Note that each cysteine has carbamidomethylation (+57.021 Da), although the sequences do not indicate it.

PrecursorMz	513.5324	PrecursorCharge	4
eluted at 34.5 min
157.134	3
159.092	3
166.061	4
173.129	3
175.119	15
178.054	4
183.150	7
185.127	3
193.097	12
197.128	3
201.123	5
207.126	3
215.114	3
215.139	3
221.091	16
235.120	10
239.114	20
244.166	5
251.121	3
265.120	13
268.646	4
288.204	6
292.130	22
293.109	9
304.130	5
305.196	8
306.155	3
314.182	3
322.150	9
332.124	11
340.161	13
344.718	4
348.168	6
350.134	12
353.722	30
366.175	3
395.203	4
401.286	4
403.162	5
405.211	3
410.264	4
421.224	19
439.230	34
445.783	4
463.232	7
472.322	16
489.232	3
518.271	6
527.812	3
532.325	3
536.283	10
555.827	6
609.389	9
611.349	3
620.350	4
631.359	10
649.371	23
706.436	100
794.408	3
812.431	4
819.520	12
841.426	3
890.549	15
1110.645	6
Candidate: THTVPIYEGYALPHAILR
Probability correct: 0.99
Modifications: none
Molecular formula: C96H147N25O25
Calculated monoisotopic mass: 2050.1000 Da
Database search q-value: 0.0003
Termini: one end was not made by the enzyme
Order not fixed by the main ion series: T1-H2, G9-Y10
Peak annotations:
* 175.119 = y1
* 288.204 = y2
* 401.286 = y3
* 472.322 = y4
* 609.389 = y5
* 305.196 = y5²⁺
* 706.436 = y6
* 353.722 = y6²⁺
* 819.520 = y7
* 410.264 = y7²⁺
* 890.549 = y8
* 445.783 = y8²⁺
* 1110.645 = y10
* 555.827 = y10²⁺
* 620.350 = y11²⁺
* 239.114 = b2
* 340.161 = b3
* 439.230 = b4
* 536.283 = b5
* 268.646 = b5²⁺
* 649.371 = b6
* 812.431 = b7
* 322.150 = b3-H2O
* 421.224 = b4-H2O
* 518.271 = b5-H2O
* 631.359 = b6-H2O
* 157.134 = internal AL-CO
* 173.129 = internal TV-CO
* 185.127 = internal AL
* 193.097 = internal GY-CO
* 197.128 = internal VP
* 201.123 = internal TV
* 207.126 = internal PH-CO
* 221.091 = internal GY
* 235.120 = internal PH
* 292.130 = internal GYA
* 306.155 = internal PHA
* 332.124 = internal YEG-H2O
* 350.134 = internal YEG
* 405.211 = internal GYAL
* 532.325 = internal PHAIL

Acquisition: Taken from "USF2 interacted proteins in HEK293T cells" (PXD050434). Sample origin: Homo sapiens. The sample: strain: HEK293T; material: cells; genotype: overexpression of GFP-USF2; treatment: GFP-Trap pull-down (bait GFP-USF2); extract: GFP-Trap eluate. The sample was digested using trypsin. Measured on Orbitrap Exploris 240 (HCD).